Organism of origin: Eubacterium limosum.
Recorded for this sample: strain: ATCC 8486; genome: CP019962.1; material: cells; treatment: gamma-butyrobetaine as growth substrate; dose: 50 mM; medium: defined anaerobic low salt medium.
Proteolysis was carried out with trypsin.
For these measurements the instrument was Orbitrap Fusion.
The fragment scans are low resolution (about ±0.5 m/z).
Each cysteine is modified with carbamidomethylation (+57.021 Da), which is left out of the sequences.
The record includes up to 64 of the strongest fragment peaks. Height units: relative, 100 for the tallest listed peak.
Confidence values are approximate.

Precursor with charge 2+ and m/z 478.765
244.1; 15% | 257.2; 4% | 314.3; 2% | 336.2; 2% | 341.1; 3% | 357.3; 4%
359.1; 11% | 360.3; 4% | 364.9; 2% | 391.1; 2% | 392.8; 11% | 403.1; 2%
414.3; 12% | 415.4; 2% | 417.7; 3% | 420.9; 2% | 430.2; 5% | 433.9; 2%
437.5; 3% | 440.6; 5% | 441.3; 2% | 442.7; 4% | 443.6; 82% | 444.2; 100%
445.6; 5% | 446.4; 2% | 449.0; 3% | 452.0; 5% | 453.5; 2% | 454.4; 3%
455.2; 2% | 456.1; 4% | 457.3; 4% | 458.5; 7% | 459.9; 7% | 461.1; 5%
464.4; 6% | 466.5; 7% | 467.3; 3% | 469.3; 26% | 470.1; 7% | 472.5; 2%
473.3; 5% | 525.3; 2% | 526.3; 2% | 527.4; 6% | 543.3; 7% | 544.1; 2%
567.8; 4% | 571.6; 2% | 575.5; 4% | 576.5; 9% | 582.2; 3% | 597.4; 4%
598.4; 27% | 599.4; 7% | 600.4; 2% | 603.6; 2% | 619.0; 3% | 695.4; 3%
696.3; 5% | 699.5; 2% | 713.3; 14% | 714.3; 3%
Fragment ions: y2+ +PK 244.1 | y3+ +L 357.3 | y4+ +G 414.3 | y5+ +I 527.4 | y6+ +A 598.4 | y7++ +W 392.8 | b3+ +DGW 359.1 | b4+ +A 430.2 | b5+ +I 543.3 | b7+ +GL 713.3 | b3-H2O+ 341.1 | b5-H2O+ 525.3 | b6-H2O+ 582.2 | b7-H2O+ 695.4 | b3+ isotope 360.3 | y4+ isotope 415.4 | b5+ isotope 544.1 | y6+ isotope 599.4 | b7+ isotope 714.3
Potential peptides:
1) DGWAIGLPK (prob. 0.99)
Mods: none | Chemical formula: C45H69N11O12 | Share of listed intensity explained: 28% | Order taken from the database: D1-G2, P8-K9